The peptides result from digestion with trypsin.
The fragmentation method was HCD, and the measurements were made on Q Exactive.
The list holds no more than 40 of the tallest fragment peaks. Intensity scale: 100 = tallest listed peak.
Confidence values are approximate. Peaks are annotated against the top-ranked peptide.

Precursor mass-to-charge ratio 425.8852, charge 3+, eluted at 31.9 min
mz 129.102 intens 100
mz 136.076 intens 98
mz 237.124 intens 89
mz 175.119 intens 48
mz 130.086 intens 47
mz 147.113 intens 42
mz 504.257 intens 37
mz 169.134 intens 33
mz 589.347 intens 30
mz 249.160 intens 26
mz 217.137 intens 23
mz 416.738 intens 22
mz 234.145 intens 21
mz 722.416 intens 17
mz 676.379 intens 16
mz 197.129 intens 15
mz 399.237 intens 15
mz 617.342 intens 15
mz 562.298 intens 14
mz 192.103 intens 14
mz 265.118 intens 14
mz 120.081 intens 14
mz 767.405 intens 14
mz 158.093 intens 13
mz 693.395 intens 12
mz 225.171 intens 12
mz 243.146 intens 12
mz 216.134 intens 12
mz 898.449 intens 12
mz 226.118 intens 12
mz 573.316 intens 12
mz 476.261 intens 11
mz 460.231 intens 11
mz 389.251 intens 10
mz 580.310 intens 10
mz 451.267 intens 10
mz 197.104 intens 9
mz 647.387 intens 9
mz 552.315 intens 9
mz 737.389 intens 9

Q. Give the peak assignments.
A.
| m/z | ion |
|---|---|
| 147.113 | y1 +K |
| 389.251 | y3 +NK |
| 552.315 | y4 +Y |
| 767.405 | y6 +NT |
| 898.449 | y7 +M |
| 265.118 | b2 +TY |
| 129.102 | y1-H2O |
| 130.086 | y1-NH3 |
| 237.124 | a2 |
| 136.076 | imm(Y) |

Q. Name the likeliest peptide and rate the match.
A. TYIMNTYNKK, 0.99

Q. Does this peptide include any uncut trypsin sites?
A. n = 1; after K9.

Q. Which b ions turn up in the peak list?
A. b2.

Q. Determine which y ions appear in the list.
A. y1, y3, y4, y6 and y7.

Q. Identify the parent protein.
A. N-acetyltransferase domain-containing protein (TDE_1481, Q73MM7), residues 146 to 155.